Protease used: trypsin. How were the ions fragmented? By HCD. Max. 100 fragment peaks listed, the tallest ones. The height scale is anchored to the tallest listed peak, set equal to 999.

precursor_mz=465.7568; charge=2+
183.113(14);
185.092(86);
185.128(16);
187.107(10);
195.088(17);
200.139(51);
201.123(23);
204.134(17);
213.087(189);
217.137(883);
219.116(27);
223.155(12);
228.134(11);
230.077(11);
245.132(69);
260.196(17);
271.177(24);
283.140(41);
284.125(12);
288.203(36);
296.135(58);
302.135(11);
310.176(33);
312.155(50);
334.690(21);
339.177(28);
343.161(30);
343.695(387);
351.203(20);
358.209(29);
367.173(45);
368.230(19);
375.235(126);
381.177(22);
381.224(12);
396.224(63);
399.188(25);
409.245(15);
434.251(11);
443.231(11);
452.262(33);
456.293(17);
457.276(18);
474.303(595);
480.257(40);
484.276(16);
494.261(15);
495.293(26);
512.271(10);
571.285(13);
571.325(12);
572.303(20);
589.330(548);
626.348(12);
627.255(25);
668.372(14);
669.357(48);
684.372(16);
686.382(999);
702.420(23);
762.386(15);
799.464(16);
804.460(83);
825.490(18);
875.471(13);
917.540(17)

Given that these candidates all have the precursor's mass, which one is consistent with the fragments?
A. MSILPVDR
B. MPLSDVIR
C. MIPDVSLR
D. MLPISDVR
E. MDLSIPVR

MIPDVSLR, option C.

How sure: high, 99%
Assigned peaks: 183.113: int SL-H2O, 185.092: int PD-CO, 187.107: int VS, 201.123: int SL, 213.087: int PD, 217.137: a2, 245.132: b2, 271.177: y2-NH3, 284.125: int DVS-H2O, 288.203: y2, 302.135: int DVS, 312.155: int PDV, 334.690: y6-H2O²⁺, 343.695: y6²⁺, 358.209: y3-NH3, 375.235: y3, 399.188: int PDVS, 456.293: y4-H2O, 457.276: y4-NH3, 474.303: y4, 512.271: int PDVSL, 571.325: y5-H2O, 572.303: y5-NH3, 589.330: y5, 668.372: y6-H2O, 669.357: y6-NH3, 686.382: y6, 799.464: y7
Likely also present: IATGHIPANLVYK (3+, m/z 466.27): 185.128: b2, 310.176: y2, 409.245: y3, 480.257: b5, 804.460: y7, 875.471: b9, 917.540: y8